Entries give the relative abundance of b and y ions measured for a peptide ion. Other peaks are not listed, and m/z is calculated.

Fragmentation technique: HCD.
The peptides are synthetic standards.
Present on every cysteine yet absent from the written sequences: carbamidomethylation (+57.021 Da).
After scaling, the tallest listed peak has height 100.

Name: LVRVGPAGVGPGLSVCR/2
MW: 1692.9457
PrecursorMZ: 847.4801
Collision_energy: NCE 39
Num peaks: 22
175.119 100 y1
213.160 24 b2
335.150 8 y2
369.261 54 b3
434.218 12 y3
521.250 14 y4
525.351 8 b5
741.404 17 y15++
750.462 22 b8
788.408 31 y7
845.430 63 y8
849.531 23 b9
906.552 34 b10
944.498 10 y9
1001.520 25 y10
1060.626 19 b12
1072.557 14 y11
1169.609 36 y12
1226.631 72 y13
1260.742 12 b14
1325.699 37 y14
1519.841 11 b16

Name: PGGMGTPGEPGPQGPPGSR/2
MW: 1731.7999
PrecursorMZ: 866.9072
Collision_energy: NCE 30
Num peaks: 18
155.081 3 b2
175.119 4 y1
212.103 13 b3
343.143 7 b4
400.165 3 b5
475.246 8 y10++
501.213 11 b6
513.278 7 y5
570.299 7 y6
616.805 11 y13++
784.329 16 b9
795.411 3 y8
818.381 4 y18++
949.485 88 y10
1135.549 3 y12
1232.602 100 y13
1333.650 3 y14
1390.671 10 y15

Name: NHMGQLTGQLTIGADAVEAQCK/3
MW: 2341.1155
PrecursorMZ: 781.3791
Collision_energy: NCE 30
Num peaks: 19
147.113 37 y1
252.109 15 b2
307.143 25 y2
435.202 15 y3
484.224 9 b9++
506.239 36 y4
540.766 10 b10++
568.230 12 b5
591.290 9 b11++
635.282 46 y5
681.314 36 b6
734.350 36 y6
805.387 31 y7
920.414 34 y8
967.441 52 b9
991.451 28 y9
1048.473 100 y10
1161.557 30 y11
1262.604 12 y12

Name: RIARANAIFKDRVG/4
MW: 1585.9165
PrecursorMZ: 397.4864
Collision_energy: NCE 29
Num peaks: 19
175.108 1 y2
249.169 1 b4++
284.688 1 b5++
287.669 7 y5++
331.209 18 y3
341.230 1 b3
341.709 29 b6++
361.203 10 y6++
377.228 100 b7++
419.579 3 b11+++
433.770 78 b8++
446.236 71 y4
471.613 2 b12+++
507.304 31 b9++
510.285 2 y9++
545.804 1 y10++
574.331 53 y5
721.399 40 y6
753.448 2 b7

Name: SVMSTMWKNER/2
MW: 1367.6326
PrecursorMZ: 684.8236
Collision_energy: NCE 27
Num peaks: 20
175.119 10 y1
187.108 29 b2
304.162 2 y2
318.148 11 b3
405.180 5 b4
418.204 15 y3
482.737 7 y7++
506.228 2 b5
526.253 32 y8++
546.299 19 y4
591.773 100 y9++
637.268 2 b6
641.308 9 y10++
732.379 42 y5
823.348 2 b7
863.419 28 y6
964.467 24 y7
1051.499 45 y8
1182.539 39 y9
1194.528 4 b10

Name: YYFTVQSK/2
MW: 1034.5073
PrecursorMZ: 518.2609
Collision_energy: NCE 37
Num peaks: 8
147.113 10 y1
234.145 37 y2
327.134 24 b2
362.203 50 y3
461.272 44 y4
562.320 52 y5
709.388 100 y6
872.451 22 y7

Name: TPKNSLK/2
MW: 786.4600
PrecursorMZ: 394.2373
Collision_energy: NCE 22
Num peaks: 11
147.113 42 y1
199.108 13 b2
260.197 2 y2
295.187 22 y5++
327.203 2 b3
343.713 100 y6++
461.272 9 y4
528.278 7 b5
589.367 30 y5
641.362 35 b6
686.420 16 y6

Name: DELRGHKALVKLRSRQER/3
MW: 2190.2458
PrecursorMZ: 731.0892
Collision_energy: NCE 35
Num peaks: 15
175.119 100 y1
245.077 16 b2
418.722 4 b7++
432.220 5 y3
454.241 8 b8++
510.783 6 b9++
514.262 9 b4
708.342 4 b6
742.463 4 y12++
758.957 8 b13++
802.473 5 b14++
839.503 13 y14++
944.538 11 y7
944.553 11 b16++
1009.074 24 b17++

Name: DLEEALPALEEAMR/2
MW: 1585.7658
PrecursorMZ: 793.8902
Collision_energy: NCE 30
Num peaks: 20
175.119 2 y1
229.118 10 b2
306.159 1 y2
358.161 7 b3
377.197 2 y3
458.731 4 y8++
487.203 8 b4
506.239 2 y4
515.273 1 y9++
558.241 18 b5
635.282 3 y5
671.325 5 b6
748.366 2 y6
819.403 3 y7
839.415 1 b8
916.456 100 y8
1029.540 15 y9
1100.577 10 y10
1229.620 6 y11
1358.662 2 y12

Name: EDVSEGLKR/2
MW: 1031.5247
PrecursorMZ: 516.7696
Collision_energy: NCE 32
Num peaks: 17
175.119 18 y1
237.163 2 y4++
245.077 50 b2
301.685 4 y5++
303.214 10 y2
344.145 11 b3
345.201 30 y6++
394.735 44 y7++
416.298 5 y3
431.177 2 b4
452.248 15 y8++
473.319 47 y4
602.362 31 y5
617.241 1 b6
689.394 100 y6
788.462 22 y7
903.489 6 y8

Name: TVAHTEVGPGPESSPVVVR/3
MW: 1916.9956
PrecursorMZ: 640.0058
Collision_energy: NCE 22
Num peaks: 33
175.119 3 y1
201.123 4 b2
274.187 2 y2
285.192 10 y5++
328.708 2 y6++
372.224 1 y7++
373.256 1 y3
398.203 2 b8++
446.730 4 b9++
472.324 1 y4
475.241 12 b10++
485.272 50 y9++
510.267 7 b5
523.767 5 b11++
562.309 35 y11++
569.377 39 y5
588.288 19 b12++
590.820 21 y12++
631.804 11 b13++
639.310 100 b6
656.409 14 y6
675.320 8 b14++
738.378 18 b7
743.441 17 y7
795.400 27 b8
822.915 2 b17++
859.447 3 y17++
872.484 5 y8
892.452 2 b9
949.474 25 b10
969.536 10 y9
1026.558 7 y10
1175.569 2 b12

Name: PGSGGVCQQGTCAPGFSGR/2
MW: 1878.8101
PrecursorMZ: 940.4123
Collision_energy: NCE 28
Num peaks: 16
175.119 6 y1
232.140 8 y2
299.135 6 b4
319.172 12 y3
455.225 10 b6
620.315 100 y6
691.352 28 y7
851.383 21 y8
871.373 20 b9
891.886 11 y18++
952.431 10 y9
1009.452 47 y10
1137.511 11 y11
1260.510 29 b13
1265.569 9 y12
1425.600 35 y13

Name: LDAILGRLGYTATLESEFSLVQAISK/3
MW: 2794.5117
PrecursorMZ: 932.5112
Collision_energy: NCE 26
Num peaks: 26
147.113 23 y1
229.118 17 b2
234.145 78 y2
300.155 36 b3
347.229 21 y3
413.239 39 b4
418.266 52 y4
526.324 18 b5
546.325 51 y5
645.393 38 y6
758.477 23 y7
794.441 28 b15++
845.509 100 y8
909.552 23 b9
992.578 84 y9
1029.044 19 y19++
1072.615 46 b10
1121.620 43 y10
1192.147 18 y22++
1208.652 79 y11
1244.700 31 b12
1284.208 17 y24++
1337.695 56 y12
1345.747 18 b13
1458.832 24 b14
1587.874 18 b15